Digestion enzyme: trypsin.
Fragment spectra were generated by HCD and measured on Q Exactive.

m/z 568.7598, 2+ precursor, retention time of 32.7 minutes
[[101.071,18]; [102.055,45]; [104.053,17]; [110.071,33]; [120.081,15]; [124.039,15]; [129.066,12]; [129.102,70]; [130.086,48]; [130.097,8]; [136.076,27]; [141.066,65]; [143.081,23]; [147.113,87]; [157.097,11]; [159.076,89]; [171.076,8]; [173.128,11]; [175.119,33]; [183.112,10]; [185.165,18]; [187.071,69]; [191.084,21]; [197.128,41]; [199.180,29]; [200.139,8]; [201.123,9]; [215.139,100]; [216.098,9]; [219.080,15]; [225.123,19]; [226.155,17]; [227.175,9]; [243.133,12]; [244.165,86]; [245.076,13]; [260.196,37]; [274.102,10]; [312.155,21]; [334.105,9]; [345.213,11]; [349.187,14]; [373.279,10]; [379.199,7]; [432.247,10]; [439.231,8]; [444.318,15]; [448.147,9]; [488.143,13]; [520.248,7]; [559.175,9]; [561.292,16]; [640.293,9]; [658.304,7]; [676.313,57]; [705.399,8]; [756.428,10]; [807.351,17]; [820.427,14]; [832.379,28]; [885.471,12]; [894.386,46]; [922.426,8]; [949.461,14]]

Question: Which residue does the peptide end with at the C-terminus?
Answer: K, that is, lysine.

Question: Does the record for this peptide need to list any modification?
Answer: No modifications to list.

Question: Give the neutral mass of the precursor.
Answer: 1135.505 Da; that is (m/z − 1.00728) times 2.

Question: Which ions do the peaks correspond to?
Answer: {"a1": 102.055, "imm M": 104.053, "y1-H2O": 129.102, "y1-NH3": 130.086, "y1": 147.113, "a2": 215.139, "b2-H2O": 225.123, "y2-H2O": 226.155, "b2": 243.133, "y2": 244.165, "b3-H2O": 312.155, "internal SMD": 334.105, "y3": 345.213, "y4": 432.247, "y5": 561.292, "y6-H2O": 658.304, "y6": 676.313, "y7": 807.351, "y8": 894.386}

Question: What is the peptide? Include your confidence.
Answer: ELSMDESTPK, almost certain